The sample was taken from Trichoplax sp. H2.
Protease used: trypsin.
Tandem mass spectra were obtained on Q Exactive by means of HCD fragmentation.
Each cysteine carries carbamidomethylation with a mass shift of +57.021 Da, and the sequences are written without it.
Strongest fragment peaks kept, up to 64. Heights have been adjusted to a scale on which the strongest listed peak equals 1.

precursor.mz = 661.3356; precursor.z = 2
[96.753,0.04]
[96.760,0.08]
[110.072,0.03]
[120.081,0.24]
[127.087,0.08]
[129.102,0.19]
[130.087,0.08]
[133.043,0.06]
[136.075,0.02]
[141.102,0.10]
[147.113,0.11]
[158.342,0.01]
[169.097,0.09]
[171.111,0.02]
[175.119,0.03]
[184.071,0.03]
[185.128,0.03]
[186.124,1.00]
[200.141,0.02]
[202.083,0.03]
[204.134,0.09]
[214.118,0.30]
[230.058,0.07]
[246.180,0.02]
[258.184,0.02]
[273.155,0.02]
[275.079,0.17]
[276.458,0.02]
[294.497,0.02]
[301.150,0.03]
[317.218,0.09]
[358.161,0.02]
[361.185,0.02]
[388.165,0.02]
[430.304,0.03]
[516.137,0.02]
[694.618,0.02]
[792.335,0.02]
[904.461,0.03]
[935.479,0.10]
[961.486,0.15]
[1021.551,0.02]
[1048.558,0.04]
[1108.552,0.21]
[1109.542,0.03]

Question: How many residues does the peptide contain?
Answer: 12 residues in total.

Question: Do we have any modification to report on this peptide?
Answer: No, nothing to report.

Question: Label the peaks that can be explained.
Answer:
| m/z | ion |
|---|---|
| 147.113 | y1 +K |
| 204.134 | y2 +G |
| 317.218 | y3 +I |
| 430.304 | y4 +I |
| 904.461 | y8 |
| 961.486 | y9 +G |
| 1108.552 | y10 +F |
| 214.118 | b2 +NV |
| 361.185 | b3 +F |
| 129.102 | y1-H2O |
| 130.087 | y1-NH3 |
| 186.124 | a2 |
| 171.111 | internal IG |
| 358.161 | internal DEI |
| 120.081 | immonium F |

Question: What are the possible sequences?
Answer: NVFGETDEIIGK - near certain, 99%

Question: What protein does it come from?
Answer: Triosephosphate isomerase (TRIADDRAFT_38509, B3SCI7, Trichoplax adhaerens), residues 100 to 111.

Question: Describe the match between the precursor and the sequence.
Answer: The mass error is +0.4 ppm, as the calculated m/z is 661.3353.

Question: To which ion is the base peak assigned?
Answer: m/z: 186.124 | Ion: a2 | Description: the first 2 residues (NV), charge 1+, minus CO